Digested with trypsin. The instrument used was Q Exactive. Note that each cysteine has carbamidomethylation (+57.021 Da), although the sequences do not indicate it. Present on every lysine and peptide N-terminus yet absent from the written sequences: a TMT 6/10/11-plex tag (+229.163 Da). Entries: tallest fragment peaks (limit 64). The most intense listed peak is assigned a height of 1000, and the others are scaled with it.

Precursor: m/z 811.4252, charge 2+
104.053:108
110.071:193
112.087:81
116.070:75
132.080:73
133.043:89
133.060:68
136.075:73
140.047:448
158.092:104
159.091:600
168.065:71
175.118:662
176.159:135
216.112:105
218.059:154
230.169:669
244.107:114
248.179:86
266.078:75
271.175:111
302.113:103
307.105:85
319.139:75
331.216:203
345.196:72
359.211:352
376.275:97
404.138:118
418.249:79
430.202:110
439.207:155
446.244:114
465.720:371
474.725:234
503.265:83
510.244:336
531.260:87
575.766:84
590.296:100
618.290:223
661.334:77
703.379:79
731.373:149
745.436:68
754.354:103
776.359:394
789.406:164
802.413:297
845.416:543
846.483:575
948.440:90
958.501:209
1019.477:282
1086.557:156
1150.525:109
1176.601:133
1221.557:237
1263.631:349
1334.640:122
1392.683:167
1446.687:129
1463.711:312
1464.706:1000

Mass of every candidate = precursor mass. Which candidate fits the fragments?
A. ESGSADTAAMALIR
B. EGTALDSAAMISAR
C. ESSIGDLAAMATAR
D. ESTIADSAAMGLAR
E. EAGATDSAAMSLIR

It is A, ESGSADTAAMALIR. Count the b and y ions that match: 16 for A, 3 for B, 7 for C, 6 for D and 5 for E.

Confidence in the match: 99%
Labelled peaks:
104.053: imm(M)
112.087: imm(R-NH3)
158.092: y1-NH3+
175.118: y1+
230.169: tag ion
271.175: y2-NH3+
331.216: a1+
359.211: b1+
418.249: a2+
446.244: b2+
503.265: b3+
590.296: b4+
661.334: b5+
745.436: y7+
776.359: b6+
802.413: parent-H2O++
846.483: y8+
948.440: b8+
1019.477: b9+
1150.525: b10+
1176.601: y12+
1221.557: b11+
1263.631: y13+
1334.640: b12+